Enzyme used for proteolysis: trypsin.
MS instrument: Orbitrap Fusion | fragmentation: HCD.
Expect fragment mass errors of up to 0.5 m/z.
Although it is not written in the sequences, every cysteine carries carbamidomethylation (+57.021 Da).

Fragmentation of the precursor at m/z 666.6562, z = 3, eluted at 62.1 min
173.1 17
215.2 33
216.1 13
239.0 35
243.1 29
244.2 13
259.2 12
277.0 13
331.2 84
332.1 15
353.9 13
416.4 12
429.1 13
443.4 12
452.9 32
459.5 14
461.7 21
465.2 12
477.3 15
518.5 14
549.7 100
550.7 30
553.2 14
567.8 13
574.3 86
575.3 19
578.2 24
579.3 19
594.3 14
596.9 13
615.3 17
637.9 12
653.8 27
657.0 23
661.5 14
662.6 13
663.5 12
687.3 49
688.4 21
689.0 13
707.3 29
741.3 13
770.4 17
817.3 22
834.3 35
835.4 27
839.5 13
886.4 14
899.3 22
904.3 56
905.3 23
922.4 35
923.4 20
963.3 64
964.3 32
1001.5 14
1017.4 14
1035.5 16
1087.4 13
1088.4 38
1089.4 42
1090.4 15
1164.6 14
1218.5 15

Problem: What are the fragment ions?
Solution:
* 331.2 = y(3)
* 259.2 = y(5)++
* 574.3 = y(6)
* 687.3 = y(7)
* 963.3 = y(9)
* 239.0 = b(2)
* 465.2 = b(4)
* 578.2 = b(5)
* 707.3 = b(6)
* 922.4 = b(8)
* 461.7 = b(8)++
* 1035.5 = b(9)
* 518.5 = b(9)++
* 1164.6 = b(10)
* 741.3 = b(13)++
* 1017.4 = b(9)-H2O
* 817.3 = b(7)-H2O or y(8)-NH3
* 834.3 = y(8) or b(15)++
* 575.3 = y(6) isotope
* 688.4 = y(7) isotope
* 923.4 = b(8) isotope
* 964.3 = y(9) isotope

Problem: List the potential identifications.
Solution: HTPEIEQSIEM(+15.99)IGGEPSK
Confidence in the match: 99%

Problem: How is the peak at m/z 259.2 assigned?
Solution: m/z 259.2 is assigned as y(5)++, that is, the last 5 residues (GEPSK), charge 2+.

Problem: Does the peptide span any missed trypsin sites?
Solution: No missed cleavages.

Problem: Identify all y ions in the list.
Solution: y3, y5, y6, y7 and y9.